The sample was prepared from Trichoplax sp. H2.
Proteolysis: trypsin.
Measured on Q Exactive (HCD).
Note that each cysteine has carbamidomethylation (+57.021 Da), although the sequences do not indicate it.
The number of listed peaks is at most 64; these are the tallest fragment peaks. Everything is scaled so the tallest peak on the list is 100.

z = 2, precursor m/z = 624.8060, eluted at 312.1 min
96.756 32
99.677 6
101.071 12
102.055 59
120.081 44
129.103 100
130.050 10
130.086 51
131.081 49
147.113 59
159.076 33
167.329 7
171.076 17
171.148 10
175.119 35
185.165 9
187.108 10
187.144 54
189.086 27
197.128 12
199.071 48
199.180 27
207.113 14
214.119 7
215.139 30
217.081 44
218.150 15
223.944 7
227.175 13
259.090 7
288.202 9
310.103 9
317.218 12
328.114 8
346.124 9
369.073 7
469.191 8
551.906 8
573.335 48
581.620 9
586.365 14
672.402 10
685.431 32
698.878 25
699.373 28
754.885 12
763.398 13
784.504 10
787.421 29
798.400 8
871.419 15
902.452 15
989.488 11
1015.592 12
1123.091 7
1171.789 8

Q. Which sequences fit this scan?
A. SATSDDVGDILR
P(correct): 0.99
Next best: none close

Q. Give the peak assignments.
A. 131.081 [a2], 159.076 [b2], 175.119 [y1], 288.202 [y2], 573.335 [y5], 672.402 [y6], 902.452 [y8], 989.488 [y9]
Likely interfering peptide: FSGSSVVIVAQR [z=2] - 586.365 [y5], 685.431 [y6], 784.504 [y7], 1015.592 [y10]